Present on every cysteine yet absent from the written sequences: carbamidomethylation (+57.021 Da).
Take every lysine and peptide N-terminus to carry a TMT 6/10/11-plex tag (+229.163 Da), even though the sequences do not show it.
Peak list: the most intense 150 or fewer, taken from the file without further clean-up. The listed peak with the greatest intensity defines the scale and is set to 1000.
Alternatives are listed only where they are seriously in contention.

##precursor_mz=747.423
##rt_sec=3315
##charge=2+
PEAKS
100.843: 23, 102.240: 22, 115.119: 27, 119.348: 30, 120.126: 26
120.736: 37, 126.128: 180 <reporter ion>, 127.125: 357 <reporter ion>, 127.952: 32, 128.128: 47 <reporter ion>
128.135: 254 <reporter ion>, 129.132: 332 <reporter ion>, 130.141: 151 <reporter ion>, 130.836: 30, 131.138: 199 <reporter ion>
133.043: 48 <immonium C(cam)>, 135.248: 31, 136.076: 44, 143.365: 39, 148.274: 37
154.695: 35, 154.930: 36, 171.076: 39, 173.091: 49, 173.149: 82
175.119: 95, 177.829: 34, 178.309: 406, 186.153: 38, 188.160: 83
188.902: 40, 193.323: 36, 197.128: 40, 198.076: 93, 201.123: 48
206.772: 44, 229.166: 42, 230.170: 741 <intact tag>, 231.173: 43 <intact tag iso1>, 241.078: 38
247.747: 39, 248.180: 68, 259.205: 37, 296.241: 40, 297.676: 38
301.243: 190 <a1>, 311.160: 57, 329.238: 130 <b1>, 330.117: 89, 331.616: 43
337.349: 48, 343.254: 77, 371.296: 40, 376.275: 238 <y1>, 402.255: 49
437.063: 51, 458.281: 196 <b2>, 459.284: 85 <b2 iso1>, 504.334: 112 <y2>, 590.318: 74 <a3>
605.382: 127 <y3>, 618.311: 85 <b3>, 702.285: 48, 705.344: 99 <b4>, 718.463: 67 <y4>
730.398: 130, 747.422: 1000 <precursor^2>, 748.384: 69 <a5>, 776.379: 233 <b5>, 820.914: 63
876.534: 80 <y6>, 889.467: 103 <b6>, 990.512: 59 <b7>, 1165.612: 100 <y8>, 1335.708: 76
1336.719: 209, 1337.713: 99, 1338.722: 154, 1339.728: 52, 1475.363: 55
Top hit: VECSALTQK
ID confidence: very high, 99%
Modified residues: only the fixed ones; Molecular formula: C58[13C]8H114N14[15N]2O20S; Monoisotopic mass: 1492.8325 Da; Share of listed intensity explained: 63%; Backbone bonds with an ion: 8 of 8; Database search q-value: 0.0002; Termini: one end was not made by the enzyme; Order not fixed by the main ion series: none

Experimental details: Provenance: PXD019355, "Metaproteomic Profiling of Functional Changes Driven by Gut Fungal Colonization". The material is from Mus musculus. Sample details: material: jejunal tissue. Peptides were produced with trypsin as the protease. Spectra were recorded on Orbitrap Fusion Lumos using HCD fragmentation.